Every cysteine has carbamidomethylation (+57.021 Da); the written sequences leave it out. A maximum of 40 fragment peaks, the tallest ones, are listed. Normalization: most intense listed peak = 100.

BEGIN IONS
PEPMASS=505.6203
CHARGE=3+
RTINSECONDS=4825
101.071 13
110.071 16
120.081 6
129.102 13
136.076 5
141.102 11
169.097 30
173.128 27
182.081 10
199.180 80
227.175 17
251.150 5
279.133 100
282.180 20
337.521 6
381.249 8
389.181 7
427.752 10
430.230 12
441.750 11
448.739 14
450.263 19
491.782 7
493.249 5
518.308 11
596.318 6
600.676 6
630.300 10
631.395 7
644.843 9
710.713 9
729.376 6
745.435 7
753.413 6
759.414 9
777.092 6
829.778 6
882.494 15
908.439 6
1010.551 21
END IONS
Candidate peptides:
- LLPAIVHINHQPY (prob. 0.90)
Modifications: none; Formula: C72H111N19O17; Calculated mass: 1513.8405 Da; Precursor mass error: -1.0 ppm; Intensity explained: 64%; Bond coverage: 5 of 12; Protein: Probable ATP-dependent RNA helicase DDX17 (DDX17, Q92841)
Ion assignments:
  101.071 imm(Q)
  110.071 imm(H)
  136.076 imm(Y)
  141.102 int(PA-CO)
  169.097 int(PA)
  182.081 y1
  199.180 a2
  227.175 b2
  251.150 int(HI)
  279.133 y2
  282.180 int(LPA)
  381.249 int(PAIV)
  389.181 y3-H2O
  430.230 y11+++
  493.249 int(INHQ)
  518.308 int(PAIVH)
  596.318 y10++
  631.395 int(PAIVHI)
  644.843 y11++
  908.439 y7

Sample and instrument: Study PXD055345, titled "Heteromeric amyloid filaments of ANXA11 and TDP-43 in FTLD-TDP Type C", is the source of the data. Species sampled: Homo sapiens. The sample: material: prefrontal cortex, sarkosyl-insoluble filament extract; clinical group: FTLD-TDP type C; extract: sarkosyl-insoluble, chymotrypsin digest; fraction: 4. Protein cleavage by chymotrypsin. The fragmentation method was HCD, and the measurements were made on Q Exactive Plus.